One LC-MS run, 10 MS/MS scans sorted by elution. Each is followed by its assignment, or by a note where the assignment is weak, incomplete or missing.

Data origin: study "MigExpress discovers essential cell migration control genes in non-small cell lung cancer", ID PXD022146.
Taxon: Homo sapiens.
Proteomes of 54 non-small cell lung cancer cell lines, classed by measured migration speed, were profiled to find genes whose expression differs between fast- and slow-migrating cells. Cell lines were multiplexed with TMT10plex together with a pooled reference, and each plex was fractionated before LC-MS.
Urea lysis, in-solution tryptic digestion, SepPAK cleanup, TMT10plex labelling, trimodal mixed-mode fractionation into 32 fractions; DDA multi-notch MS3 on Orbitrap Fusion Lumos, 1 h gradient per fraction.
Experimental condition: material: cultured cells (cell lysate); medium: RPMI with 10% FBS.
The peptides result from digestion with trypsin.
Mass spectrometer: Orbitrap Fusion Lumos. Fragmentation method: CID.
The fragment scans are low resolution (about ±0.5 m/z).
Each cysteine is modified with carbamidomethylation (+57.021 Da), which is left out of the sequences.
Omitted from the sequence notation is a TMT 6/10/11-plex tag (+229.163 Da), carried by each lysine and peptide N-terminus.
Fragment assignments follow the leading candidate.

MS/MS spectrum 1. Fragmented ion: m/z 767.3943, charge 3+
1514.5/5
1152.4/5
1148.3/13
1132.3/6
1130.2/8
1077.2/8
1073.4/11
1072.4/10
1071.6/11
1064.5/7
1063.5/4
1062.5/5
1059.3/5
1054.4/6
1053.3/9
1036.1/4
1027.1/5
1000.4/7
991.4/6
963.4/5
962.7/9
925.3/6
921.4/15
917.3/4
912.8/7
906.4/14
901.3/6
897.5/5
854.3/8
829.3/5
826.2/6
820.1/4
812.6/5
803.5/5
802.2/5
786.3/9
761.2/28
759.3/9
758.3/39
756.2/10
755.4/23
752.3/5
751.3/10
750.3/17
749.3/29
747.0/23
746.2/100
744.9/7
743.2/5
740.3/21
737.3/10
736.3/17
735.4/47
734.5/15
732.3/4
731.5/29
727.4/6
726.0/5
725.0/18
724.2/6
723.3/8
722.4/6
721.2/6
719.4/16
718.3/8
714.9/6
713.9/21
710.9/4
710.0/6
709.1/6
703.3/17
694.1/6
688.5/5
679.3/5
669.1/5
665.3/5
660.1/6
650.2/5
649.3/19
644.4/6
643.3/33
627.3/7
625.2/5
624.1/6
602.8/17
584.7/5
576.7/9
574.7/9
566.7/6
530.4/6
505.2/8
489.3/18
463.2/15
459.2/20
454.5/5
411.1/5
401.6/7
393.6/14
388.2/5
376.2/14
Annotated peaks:
376.2 → y1
489.3 → y2
649.3 → y3
574.7 → y7++
624.1 → y8++
688.5 → y9++
829.3 → y12++
921.4 → y14++
1000.4 → y16++
388.2 → b2
459.2 → b3
643.3 → b5
740.3 → b6
854.3 → b7
463.2 → b8++
1053.3 → b9
576.7 → b10++
906.4 → b15++
722.4 → b6-H2O
644.4 → b5 isotope
650.2 → y3 isotope
1054.4 → b9 isotope
Peptide call: ASAPSPNAQVACDH[Oxidation]CLK, 65%
Neutral mass: 2299.161 Da

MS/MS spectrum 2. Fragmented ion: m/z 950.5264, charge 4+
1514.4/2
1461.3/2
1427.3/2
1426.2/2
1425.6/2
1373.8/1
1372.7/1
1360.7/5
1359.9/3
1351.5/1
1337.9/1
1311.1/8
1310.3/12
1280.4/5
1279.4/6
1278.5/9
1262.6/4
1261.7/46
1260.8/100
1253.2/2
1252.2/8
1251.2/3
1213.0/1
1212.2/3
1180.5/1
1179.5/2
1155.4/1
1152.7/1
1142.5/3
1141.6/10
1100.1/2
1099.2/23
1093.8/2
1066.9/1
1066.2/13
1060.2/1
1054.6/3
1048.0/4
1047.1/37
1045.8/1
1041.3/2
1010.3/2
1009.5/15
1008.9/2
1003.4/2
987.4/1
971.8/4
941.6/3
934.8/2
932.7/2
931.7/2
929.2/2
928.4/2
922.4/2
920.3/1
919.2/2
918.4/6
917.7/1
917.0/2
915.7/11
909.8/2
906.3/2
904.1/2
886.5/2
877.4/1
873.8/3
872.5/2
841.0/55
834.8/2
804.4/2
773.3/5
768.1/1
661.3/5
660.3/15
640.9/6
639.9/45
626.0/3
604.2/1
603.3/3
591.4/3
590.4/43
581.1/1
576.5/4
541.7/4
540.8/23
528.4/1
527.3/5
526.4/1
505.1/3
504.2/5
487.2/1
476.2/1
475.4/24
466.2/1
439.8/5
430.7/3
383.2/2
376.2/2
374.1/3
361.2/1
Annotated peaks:
504.2 → y2
603.3 → y3
660.3 → y4
773.3 → y5
1054.6 → y8
1141.6 → y9
1212.2 → y20++
1260.8 → y21++
841.0 → y21+++
1310.3 → y22++
1359.9 → y23++
527.3 → b3
383.2 → b5++
439.8 → b6++
475.4 → b7++
540.8 → b8++
590.4 → b9++
1278.5 → b10
639.9 → b10++
915.7 → b23+++
1009.5 → b26+++
1047.1 → b27+++
1066.2 → b28+++
1099.2 → y18++ or b29+++
1252.2 → y21-NH3++ or y21-H2O++
528.4 → b3 isotope
661.3 → y4 isotope
1142.5 → y9 isotope
1279.4 → b10 isotope
Peptide call: VPTHTLAMVVPPQEPDRTSQENSPALLGVQK isolated at M+1, 90%
Intensity explained: 71%
Protein's organism: Homo sapiens
Neutral mass: 3798.076 Da (M+1 peak)
Stretches of unproven order: V1-T3, H4-T5, P12-N22, P24-L26, Q30-K31

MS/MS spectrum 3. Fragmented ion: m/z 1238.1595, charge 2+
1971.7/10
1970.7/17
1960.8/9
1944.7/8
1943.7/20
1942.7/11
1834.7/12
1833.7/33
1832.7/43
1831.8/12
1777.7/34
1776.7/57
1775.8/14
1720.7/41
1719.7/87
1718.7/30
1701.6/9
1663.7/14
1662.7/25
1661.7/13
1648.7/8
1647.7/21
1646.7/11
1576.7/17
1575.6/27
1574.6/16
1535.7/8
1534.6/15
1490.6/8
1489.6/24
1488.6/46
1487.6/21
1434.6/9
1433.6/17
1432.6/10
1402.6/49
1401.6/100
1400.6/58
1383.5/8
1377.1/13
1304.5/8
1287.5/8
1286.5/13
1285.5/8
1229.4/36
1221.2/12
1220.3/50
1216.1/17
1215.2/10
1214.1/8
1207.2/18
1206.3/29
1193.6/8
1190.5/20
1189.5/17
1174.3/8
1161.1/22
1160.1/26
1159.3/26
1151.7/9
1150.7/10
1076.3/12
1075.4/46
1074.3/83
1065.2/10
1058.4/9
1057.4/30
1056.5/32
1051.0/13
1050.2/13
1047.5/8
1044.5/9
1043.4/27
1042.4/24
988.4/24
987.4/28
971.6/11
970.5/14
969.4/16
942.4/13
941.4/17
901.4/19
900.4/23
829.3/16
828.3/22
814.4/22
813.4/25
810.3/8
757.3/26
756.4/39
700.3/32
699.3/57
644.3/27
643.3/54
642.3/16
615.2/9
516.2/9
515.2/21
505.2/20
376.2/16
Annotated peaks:
376.2 → y1
505.2 → y2
642.3 → y3
699.3 → y4
828.3 → y5
941.4 → y6
1042.4 → y7
1189.5 → y8
1400.6 → y10
1487.6 → y11
1574.6 → y12
1661.7 → y13
1718.7 → y14
1831.8 → y15
1960.8 → y16
1074.3 → y17++
515.2 → b2
757.3 → b4
901.4 → b6
988.4 → b7
1286.5 → b10
1433.6 → b11
1534.6 → b12
1647.7 → b13
1776.7 → b14
1970.7 → b16
810.3 → y5-H2O
1285.5 → y9-H2O
1383.5 → y10-NH3
1047.5 → a8
1229.4 → precursor-H2O++
516.2 → b2 isotope
700.3 → y4 isotope
1287.5 → b10 isotope
1434.6 → b11 isotope
1535.7 → b12 isotope
1648.7 → b13 isotope
1777.7 → b14 isotope
1971.7 → b16 isotope
Peptide call: VWQ[Deamidated]LGSSSPNFTLEGHEK, 30%; else VWQLGSSSPN[Deamidated]FTLEGHEK, 30%; else VWQLGSSSPNFTLEGHEK isolated at M+1, 25%
Neutral mass: 2474.304 Da

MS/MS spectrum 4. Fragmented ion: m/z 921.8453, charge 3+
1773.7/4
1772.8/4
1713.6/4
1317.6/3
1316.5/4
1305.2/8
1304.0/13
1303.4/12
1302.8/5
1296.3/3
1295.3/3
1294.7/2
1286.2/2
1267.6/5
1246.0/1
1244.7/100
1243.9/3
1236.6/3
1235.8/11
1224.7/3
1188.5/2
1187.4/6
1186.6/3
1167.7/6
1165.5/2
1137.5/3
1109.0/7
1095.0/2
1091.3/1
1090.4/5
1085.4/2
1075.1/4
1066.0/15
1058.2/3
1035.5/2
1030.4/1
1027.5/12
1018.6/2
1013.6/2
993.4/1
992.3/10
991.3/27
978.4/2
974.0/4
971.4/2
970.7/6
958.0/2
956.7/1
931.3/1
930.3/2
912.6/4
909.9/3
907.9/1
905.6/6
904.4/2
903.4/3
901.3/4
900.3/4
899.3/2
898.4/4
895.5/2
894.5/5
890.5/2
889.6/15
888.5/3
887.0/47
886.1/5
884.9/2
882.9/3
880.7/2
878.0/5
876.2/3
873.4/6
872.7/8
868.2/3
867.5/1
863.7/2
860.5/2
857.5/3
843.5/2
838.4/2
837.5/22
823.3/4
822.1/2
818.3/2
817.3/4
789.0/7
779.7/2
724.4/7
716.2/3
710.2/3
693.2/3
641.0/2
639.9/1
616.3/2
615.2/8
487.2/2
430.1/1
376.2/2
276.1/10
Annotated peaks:
276.1 → y2
710.2 → y6
823.3 → y7
894.5 → y8
991.3 → y9
1090.4 → y10
724.4 → y11++
789.0 → y12++
974.0 → y15++
1075.1 → y16++
1167.7 → y18++
615.2 → b4
817.3 → b5
930.3 → b6
1316.5 → b9
837.5 → b10++
1772.8 → b11
887.0 → b11++
1027.5 → b14++
1109.0 → b15++
1137.5 → b16++
1244.7 → b18++
1295.3 → b19++
693.2 → y6-NH3
1066.0 → y16-H2O++
1235.8 → b18-H2O++
616.3 → b4 isotope
818.3 → b5 isotope
895.5 → y8 isotope
931.3 → b6 isotope
992.3 → y9 isotope
1091.3 → y10 isotope
1317.6 → b9 isotope
1773.7 → b11 isotope
Peptide call: SLGQW[Oxidation]LQEEKVPAIYGVDTR, 90%
Intensity explained: 61%
Protein's organism: Homo sapiens
Neutral mass: 2762.514 Da
Stretches of unproven order: S1-L2, G3-Q4, Q7-E8, V17-D18

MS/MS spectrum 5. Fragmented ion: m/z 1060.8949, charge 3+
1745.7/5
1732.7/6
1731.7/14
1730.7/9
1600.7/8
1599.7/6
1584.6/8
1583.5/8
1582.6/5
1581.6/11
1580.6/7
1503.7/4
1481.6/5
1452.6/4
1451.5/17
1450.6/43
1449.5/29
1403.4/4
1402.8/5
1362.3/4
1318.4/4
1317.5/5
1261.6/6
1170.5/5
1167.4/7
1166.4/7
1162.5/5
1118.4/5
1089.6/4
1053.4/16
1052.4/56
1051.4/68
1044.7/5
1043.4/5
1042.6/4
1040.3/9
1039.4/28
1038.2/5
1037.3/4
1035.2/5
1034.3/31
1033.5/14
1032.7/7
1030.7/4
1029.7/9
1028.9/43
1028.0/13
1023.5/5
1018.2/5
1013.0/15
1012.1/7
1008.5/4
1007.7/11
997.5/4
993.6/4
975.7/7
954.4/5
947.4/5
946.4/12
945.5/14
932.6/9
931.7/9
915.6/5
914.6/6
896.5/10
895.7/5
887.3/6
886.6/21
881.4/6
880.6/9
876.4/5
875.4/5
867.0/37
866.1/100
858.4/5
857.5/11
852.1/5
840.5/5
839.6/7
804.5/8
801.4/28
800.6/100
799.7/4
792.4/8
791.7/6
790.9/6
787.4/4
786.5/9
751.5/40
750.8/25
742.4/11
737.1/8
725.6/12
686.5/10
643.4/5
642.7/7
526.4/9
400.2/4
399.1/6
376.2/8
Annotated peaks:
954.4 → y8
1051.4 → y9
526.4 → y9++
1449.5 → y12
725.6 → y12++
1580.6 → y13
790.9 → y13++
945.5 → b4
1042.6 → b5
1170.5 → b6
686.5 → b8++
750.8 → b9++
1599.7 → b10
800.6 → b10++
1730.7 → b11
866.1 → b11++
914.6 → b12++
1007.7 → b13++
1033.5 → y9-H2O
1052.4 → y9 isotope
1600.7 → b10 isotope
Peptide call: MKLNPQNSEVMPWDPPYYSGVIR isolated at M+1, 95%
Intensity explained: 40%
Protein's organism: Homo sapiens
Neutral mass: 3179.663 Da (M+1 peak)
Stretches of unproven order: M1-N4, N7-S8, P16-R23

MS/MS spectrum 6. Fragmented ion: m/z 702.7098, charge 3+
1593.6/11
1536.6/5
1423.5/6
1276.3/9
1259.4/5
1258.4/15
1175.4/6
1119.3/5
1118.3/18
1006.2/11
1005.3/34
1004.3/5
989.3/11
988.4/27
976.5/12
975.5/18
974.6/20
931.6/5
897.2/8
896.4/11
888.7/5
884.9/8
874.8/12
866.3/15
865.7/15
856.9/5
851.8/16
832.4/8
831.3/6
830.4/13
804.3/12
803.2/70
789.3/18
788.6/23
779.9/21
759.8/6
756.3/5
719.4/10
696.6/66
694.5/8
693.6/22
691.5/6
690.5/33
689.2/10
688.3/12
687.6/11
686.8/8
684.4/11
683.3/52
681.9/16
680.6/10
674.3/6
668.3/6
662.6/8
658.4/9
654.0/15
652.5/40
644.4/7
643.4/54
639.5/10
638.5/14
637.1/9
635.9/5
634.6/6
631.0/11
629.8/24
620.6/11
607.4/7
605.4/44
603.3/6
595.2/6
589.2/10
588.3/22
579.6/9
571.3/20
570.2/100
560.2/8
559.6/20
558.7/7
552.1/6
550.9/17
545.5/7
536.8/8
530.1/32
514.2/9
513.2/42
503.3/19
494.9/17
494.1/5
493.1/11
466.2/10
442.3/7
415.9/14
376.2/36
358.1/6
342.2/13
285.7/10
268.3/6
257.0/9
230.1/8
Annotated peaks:
376.2 → y1
513.2 → y2
257.0 → y2++
570.2 → y3
285.7 → y3++
683.3 → y4
342.2 → y4++
830.4 → y5
415.9 → y5++
931.6 → y6
466.2 → y6++
988.4 → y7
494.9 → y7++
652.5 → y9++
789.3 → y12++
874.8 → y14++
530.1 → b3
688.3 → b5
803.2 → b6
1005.3 → b7
503.3 → b7++
1118.3 → b8
559.6 → b8++
1175.4 → b9
588.3 → b9++
1276.3 → b10
1423.5 → b11
1536.6 → b12
1593.6 → b13
865.7 → b14++
643.4 → y9-H2O++
779.9 → y12-H2O++
1258.4 → b10-H2O
629.8 → b10-H2O++
759.8 → b12-H2O++
856.9 → b14-H2O++
603.3 → a4
696.6 → precursor-H2O+++
514.2 → y2 isotope
571.3 → y3 isotope
684.4 → y4 isotope
804.3 → b6 isotope
831.3 → y5 isotope
989.3 → y7 isotope
1006.2 → b7 isotope
1119.3 → b8 isotope
Peptide call: QGDTGDW[Oxidation]IGTFLGHK, 75%
Neutral mass: 2105.108 Da

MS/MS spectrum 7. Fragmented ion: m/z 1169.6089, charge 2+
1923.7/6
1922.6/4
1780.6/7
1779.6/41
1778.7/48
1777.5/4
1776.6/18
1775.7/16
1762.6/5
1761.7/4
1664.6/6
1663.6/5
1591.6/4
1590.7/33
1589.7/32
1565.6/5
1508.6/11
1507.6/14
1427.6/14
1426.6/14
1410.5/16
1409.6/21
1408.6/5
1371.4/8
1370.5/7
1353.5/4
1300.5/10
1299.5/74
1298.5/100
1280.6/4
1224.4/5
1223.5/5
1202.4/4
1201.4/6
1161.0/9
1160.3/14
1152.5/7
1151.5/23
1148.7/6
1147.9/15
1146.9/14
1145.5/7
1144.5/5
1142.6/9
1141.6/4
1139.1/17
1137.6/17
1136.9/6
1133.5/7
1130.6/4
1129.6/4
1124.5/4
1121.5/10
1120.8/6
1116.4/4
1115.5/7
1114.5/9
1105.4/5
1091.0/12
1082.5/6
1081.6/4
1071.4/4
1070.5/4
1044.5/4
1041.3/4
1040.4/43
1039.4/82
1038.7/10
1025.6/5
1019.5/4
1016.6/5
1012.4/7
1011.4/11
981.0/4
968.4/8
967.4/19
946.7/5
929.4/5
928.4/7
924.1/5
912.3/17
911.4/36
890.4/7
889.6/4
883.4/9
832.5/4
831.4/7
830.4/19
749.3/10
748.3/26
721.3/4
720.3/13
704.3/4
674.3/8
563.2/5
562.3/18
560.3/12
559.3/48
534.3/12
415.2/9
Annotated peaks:
559.3 → y5
674.3 → y6
830.4 → y8
967.4 → y9
1114.5 → y10
1201.4 → y11
1298.5 → y12
1426.6 → y13
1589.7 → y14
1775.7 → y15
415.2 → b2
562.3 → b3
748.3 → b4
911.4 → b5
1039.4 → b6
1223.5 → b8
1370.5 → b9
1507.6 → b10
1663.6 → b12
1778.7 → b13
1280.6 → y12-H2O
1408.6 → y13-H2O
1409.6 → y13-NH3
1353.5 → b9-NH3
1761.7 → b13-NH3
534.3 → a3
720.3 → a4
883.4 → a5
1011.4 → a6
1160.3 → precursor-H2O++
1161.0 → precursor-NH3++
560.3 → y5 isotope
563.2 → b3 isotope
749.3 → b4 isotope
831.4 → y8 isotope
912.3 → b5 isotope
968.4 → y9 isotope
1040.4 → b6 isotope
1115.5 → y10 isotope
1202.4 → y11 isotope
1299.5 → y12 isotope
1410.5 → y13-NH3 isotope
1427.6 → y13 isotope
1508.6 → b10 isotope
1590.7 → y14 isotope
1664.6 → b12 isotope
1762.6 → b13-NH3 isotope
1776.6 → y15 isotope
1779.6 → b13 isotope
Peptide call: ANFWYQPSFHGVDLSALR isolated at M+1, 98%
Intensity explained: 73%
Protein's organism: Homo sapiens
Neutral mass: 2337.203 Da (M+1 peak)
Stretches of unproven order: A1-N2, G11-V12, L14-R18

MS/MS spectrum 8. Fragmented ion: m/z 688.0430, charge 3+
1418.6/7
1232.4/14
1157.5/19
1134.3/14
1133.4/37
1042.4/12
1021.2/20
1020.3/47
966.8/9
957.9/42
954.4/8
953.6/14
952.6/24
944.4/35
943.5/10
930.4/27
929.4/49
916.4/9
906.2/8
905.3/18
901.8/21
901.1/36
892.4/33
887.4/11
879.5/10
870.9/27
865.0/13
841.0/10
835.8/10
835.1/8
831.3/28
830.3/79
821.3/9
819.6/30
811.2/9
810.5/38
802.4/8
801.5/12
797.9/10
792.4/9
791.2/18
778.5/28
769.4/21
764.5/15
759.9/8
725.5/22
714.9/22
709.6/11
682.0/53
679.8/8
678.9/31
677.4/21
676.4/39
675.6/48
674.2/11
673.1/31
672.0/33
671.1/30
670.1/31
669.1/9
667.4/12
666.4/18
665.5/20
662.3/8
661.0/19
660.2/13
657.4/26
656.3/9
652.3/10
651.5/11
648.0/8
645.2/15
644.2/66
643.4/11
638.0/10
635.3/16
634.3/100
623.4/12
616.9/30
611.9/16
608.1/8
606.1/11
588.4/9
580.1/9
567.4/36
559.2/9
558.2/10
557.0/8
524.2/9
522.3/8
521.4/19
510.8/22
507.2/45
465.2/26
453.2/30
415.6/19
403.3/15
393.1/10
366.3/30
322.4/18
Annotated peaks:
393.1 → y3
507.2 → y4
644.2 → y5
791.2 → y6
905.3 → y7
453.2 → y7++
1020.3 → y8
510.8 → y8++
1133.4 → y9
567.4 → y9++
1232.4 → y10
616.9 → y10++
714.9 → y12++
634.3 → b4
366.3 → b5++
830.3 → b6
929.4 → b7
1042.4 → b8
1157.5 → b9
1418.6 → b11
778.5 → b12++
835.8 → b13++
870.9 → b14++
944.4 → b15++
769.4 → b12-H2O++
682.0 → precursor-H2O+++
635.3 → b4 isotope
645.2 → y5 isotope
792.4 → y6 isotope
831.3 → b6 isotope
906.2 → y7 isotope
930.4 → b7 isotope
1021.2 → y8 isotope
1134.3 → y9 isotope
Peptide call: AGYLPVVIDNFHNAFR, 99%
Intensity explained: 48%
Protein's organism: Homo sapiens
Neutral mass: 2061.107 Da
Stretches of unproven order: A1-L4

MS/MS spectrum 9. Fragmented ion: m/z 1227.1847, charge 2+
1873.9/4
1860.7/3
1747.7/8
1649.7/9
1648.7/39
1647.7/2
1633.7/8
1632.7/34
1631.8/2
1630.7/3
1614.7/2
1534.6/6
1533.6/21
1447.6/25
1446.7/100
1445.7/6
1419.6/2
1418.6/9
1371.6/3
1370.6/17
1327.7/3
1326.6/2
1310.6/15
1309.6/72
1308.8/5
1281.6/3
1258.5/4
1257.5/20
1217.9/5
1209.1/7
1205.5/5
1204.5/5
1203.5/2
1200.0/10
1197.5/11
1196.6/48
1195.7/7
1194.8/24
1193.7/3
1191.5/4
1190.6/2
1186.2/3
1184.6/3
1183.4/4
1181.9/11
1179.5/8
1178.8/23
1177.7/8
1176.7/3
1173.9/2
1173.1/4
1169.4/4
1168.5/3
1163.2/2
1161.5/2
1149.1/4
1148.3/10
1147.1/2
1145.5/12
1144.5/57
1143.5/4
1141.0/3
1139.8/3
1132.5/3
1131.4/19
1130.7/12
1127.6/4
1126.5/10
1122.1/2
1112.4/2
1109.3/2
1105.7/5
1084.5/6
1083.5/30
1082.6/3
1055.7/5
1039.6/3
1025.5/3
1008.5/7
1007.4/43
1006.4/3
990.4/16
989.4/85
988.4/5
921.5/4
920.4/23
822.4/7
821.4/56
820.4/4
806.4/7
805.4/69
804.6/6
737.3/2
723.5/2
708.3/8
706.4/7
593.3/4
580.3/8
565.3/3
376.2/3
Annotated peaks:
376.2 → y1
580.3 → y3
708.3 → y4
805.4 → y5
1007.4 → y6
1144.5 → y7
1257.5 → y8
1370.6 → y9
1533.6 → y10
1632.7 → y11
593.3 → b3
706.4 → b4
821.4 → b5
920.4 → b6
1083.5 → b7
1196.6 → b8
1309.6 → b9
1446.7 → b10
1648.7 → b11
1873.9 → b13
989.4 → y6-H2O
1126.5 → y7-H2O
1630.7 → b11-H2O
565.3 → a3
1418.6 → a10
806.4 → y5 isotope
822.4 → b5 isotope
921.5 → b6 isotope
1008.5 → y6 isotope
1084.5 → b7 isotope
1127.6 → y7-H2O isotope
1145.5 → y7 isotope
1197.5 → b8 isotope
1258.5 → y8 isotope
1310.6 → b9 isotope
1371.6 → y9 isotope
1447.6 → b10 isotope
1534.6 → y10 isotope
1631.8 → b11-H2O isotope
1633.7 → y11 isotope
1649.7 → b11 isotope
Peptide call: LSYLDVYLIHW[Oxidation]PQGFK, 75%
Neutral mass: 2452.355 Da

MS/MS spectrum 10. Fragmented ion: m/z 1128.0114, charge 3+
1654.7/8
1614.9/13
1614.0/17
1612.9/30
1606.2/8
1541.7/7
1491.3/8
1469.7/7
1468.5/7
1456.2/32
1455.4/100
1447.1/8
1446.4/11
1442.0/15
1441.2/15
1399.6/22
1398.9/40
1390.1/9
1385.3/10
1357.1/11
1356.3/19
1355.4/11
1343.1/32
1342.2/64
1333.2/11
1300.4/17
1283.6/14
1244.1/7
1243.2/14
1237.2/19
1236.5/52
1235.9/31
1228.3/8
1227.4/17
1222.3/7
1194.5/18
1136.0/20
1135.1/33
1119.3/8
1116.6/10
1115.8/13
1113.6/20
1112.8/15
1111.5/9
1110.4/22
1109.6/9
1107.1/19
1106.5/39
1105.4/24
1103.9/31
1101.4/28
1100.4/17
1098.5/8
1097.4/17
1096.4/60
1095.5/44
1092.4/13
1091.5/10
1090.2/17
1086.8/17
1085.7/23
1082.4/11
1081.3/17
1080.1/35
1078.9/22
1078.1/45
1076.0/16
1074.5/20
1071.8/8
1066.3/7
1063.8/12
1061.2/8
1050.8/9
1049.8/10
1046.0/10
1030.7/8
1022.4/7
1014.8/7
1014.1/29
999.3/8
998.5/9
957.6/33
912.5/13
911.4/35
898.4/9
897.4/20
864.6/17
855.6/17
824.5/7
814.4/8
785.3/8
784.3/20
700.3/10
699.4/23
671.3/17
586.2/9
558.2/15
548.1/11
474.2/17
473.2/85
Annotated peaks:
473.2 → y2
586.2 → y3
699.4 → y4
814.4 → y5
911.4 → y6
1113.6 → y7
1468.5 → y10
1654.7 → y12
1085.7 → y15++
1243.2 → y18++
1356.3 → y20++
1441.2 → y22++
1541.7 → y24++
558.2 → b4
671.3 → b5
784.3 → b6
897.4 → b7
998.5 → b8
1283.6 → b11
864.6 → b13++
957.6 → b15++
1014.1 → b16++
1078.1 → b17++
1135.1 → b18++
1236.5 → b19++
1342.2 → b21++
1398.9 → b22++
1455.4 → b23++
855.6 → b13-H2O++
1446.4 → b23-H2O++
1227.4 → y8 or b19-H2O++
474.2 → y2 isotope
700.3 → y4 isotope
785.3 → b6 isotope
898.4 → b7 isotope
912.5 → y6 isotope
1469.7 → y10 isotope
Peptide call: ATVGILITTIASKGELQNW[Oxidation]PDLLPK, 75%
Neutral mass: 3381.012 Da